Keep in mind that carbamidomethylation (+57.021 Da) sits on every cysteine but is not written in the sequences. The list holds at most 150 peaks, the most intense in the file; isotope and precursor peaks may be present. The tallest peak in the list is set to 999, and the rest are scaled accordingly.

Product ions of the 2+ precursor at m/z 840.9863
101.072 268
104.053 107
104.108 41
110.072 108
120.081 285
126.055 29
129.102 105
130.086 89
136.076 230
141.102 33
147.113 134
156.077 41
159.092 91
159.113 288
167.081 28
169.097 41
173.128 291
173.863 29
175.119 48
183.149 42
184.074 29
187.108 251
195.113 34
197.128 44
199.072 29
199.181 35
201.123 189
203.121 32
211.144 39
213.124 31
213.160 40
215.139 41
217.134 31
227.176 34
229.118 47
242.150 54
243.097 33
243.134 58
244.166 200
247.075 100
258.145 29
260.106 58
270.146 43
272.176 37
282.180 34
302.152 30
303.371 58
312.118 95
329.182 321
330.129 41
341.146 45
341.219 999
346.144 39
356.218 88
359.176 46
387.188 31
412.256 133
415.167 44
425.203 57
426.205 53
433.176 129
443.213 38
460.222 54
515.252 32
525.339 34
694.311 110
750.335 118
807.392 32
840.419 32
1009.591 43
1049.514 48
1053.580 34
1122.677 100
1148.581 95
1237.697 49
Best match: SIQMVLELLELAPPK (99%)
Theoretical neutral mass: 1679.9532 Da | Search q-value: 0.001 | Measured neutral mass: 1679.958 Da
Annotated peaks: 341.219 -> y3+, 329.182 -> b3+, 173.128 -> a2+, 101.072 -> immonium Q, 244.166 -> y2+, 201.123 -> b2+, 147.113 -> y1+, 412.256 -> y4+, 104.053 -> immonium M, 129.102 -> y1-H2O+, 1122.677 -> y10+, 130.086 -> y1-NH3+, 356.218 -> internal LEL, 460.222 -> b4+, 359.176 -> internal QMV, 1009.591 -> y9+, 525.339 -> y5+, 282.180 -> internal LAP

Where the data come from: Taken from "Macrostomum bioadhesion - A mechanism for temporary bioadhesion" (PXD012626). The sample under study is from Macrostomum lignano. Recorded for this sample: strain: DV1; material: tail tissue; extract: deglycosylated. The sample was digested using trypsin. The instrument in this experiment was Q Exactive; ions were fragmented by HCD.